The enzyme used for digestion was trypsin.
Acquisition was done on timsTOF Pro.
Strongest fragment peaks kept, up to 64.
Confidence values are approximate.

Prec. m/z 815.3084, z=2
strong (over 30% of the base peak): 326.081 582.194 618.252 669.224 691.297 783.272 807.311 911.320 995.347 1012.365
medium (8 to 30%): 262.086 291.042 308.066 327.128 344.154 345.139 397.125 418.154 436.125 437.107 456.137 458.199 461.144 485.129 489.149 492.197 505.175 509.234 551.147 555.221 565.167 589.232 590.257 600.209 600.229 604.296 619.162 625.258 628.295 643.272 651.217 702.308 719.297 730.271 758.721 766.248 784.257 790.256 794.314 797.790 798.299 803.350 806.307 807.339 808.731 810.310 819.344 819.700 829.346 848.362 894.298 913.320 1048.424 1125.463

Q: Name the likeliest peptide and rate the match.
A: {"GEGTC(+57.02)ITQNSQQC(+57.02)M(+15.99)": "99%"}

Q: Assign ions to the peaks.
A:
y2 326.081
b4-H2O 327.128
int(TQN) 344.154
b4 345.139
y3-H2O 436.125
y3-NH3 437.107
b5 505.175
y4-NH3 565.167
y4 582.194
a6 590.257
b6-H2O 600.229
b6 618.252
y5-H2O 651.217
y5 669.224
b7 719.297
y6-NH3 766.248
y6 783.272
parent-H2O 2+ 806.307
b8-H2O 829.346
y7-NH3 894.298
y7 911.320
y8-NH3 995.347
y8 1012.365
b10 1048.424
y9 1125.463

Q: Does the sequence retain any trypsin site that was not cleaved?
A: Zero.

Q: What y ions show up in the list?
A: y2, y4, y5, y6, y7, y8 and y9.

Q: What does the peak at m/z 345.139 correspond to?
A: The identity of the m/z 345.139 peak is b4: the first 4 residues (GEGT), charge 1+.